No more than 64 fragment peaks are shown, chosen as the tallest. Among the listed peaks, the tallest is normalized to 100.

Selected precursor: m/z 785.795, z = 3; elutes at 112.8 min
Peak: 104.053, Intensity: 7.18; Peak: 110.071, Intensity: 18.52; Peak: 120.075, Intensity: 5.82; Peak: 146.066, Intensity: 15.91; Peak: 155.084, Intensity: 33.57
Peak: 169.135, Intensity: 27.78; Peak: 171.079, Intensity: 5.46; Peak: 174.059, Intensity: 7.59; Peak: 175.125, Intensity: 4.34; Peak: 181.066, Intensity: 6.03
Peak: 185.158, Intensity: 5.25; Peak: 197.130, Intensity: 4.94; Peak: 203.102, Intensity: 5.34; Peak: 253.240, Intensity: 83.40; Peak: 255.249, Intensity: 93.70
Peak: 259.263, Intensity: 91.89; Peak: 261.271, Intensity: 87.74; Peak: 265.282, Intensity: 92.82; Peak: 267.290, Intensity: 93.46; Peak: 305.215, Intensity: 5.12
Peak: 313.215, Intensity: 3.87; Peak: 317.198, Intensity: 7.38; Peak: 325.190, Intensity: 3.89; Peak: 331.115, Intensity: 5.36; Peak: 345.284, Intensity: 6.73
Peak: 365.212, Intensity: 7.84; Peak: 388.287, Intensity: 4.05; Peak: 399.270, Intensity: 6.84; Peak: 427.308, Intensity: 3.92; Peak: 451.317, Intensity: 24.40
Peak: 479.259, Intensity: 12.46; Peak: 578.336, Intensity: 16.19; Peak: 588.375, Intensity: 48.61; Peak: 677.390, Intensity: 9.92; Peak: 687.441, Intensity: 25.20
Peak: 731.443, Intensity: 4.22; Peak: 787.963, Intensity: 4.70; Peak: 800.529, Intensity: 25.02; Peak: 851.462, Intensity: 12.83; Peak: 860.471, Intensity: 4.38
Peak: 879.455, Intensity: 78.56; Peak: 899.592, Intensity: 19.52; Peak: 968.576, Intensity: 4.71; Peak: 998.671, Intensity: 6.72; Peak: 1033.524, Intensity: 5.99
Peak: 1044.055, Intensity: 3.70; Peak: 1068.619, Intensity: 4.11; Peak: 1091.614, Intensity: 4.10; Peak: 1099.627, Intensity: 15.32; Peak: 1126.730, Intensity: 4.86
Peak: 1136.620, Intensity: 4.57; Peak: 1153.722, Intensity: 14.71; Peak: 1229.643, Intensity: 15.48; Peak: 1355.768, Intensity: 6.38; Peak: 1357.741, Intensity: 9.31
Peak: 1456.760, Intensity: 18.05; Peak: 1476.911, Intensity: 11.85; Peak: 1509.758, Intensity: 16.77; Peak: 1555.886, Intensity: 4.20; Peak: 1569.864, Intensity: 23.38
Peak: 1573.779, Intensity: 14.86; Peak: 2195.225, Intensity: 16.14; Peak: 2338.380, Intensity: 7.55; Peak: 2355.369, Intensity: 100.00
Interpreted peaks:
* 451.317 = y1 +K(+304.21)
* 588.375 = y2 +H
* 687.441 = y3 +V
* 800.529 = y4 +L
* 899.592 = y5 +V
* 998.671 = y6 +V
* 1126.730 = y7 +Q
* 1476.911 = y11
* 174.059 = b1 +(+42.01)-M
* 879.455 = b5
* 1033.524 = b7 +PG
* 1229.643 = b9 +PV
* 1456.760 = b11 +QV
* 146.066 = a1
* 851.462 = a5
* 2355.369 = prec
* 479.259 = internal PGPVQ
* 104.053 = Imm-M
* 110.071 = Imm-H
* 305.215 = whole tag
Suggested sequence: (+42.01)-MESGK(+304.21)PGPVQVVLVHK(+304.21)
Conf.: confident, 99%
Molecular formula: C94[13C]14H181N23[15N]4O28S
Explained intensity: 35%
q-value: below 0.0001
Order not shown by the fragments: E2-K5, P6-G7, P8-V9

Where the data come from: Material from Cricetulus griseus was analysed. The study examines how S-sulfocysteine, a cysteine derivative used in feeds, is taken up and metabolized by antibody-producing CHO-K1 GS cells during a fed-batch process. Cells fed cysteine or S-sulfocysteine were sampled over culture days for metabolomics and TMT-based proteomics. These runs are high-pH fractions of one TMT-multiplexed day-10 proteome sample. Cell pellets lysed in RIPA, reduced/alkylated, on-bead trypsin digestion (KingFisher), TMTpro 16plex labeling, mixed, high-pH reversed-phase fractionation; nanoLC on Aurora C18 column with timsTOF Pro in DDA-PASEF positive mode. Proteins were proteolysed with trypsin. Acquired on timsTOF Pro.